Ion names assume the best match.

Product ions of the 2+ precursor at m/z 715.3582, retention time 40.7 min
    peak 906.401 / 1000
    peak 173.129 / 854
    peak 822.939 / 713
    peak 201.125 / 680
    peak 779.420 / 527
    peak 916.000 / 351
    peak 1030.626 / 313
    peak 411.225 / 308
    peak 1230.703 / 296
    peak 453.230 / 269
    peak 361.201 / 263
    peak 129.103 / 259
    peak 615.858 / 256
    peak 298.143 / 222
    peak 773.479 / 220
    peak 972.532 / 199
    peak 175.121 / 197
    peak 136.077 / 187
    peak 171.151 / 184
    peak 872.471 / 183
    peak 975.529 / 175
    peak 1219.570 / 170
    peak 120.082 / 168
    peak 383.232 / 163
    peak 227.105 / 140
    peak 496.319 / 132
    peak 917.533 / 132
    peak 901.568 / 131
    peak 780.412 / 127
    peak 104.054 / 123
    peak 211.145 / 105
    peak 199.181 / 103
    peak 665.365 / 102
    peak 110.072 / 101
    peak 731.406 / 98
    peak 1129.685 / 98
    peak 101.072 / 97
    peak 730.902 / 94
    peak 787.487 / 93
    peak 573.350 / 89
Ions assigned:
175.12,y1 +R
361.20,y2 +W
906.40,y7
1219.57,y10 +EAL
211.15,b2 +LP
411.23,b4 +EA
383.23,a4
298.14,int PEA
104.05,imm. M
First choice: LPEALPAMMDWR
Conf.: 0.90
Monoisotopic mass: 1428.6894 Da
Mass error: +8.7 ppm
Intensity explained: 26%
Bonds covered: 5 of 11
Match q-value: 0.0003
Protein: Class I SAM-dependent methyltransferase (C3Y92_01055, A0A4P6HJD0)

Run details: The sample: material: cells; genotype: wild type; treatment: electron donor: methanol; dose: 20 mM; medium: sulfate basal medium with cobalt and vitamin B12; time: mid-exponential phase. For digestion, trypsin was used. Peptides were fragmented with HCD and the spectra were recorded on Orbitrap Exploris 480.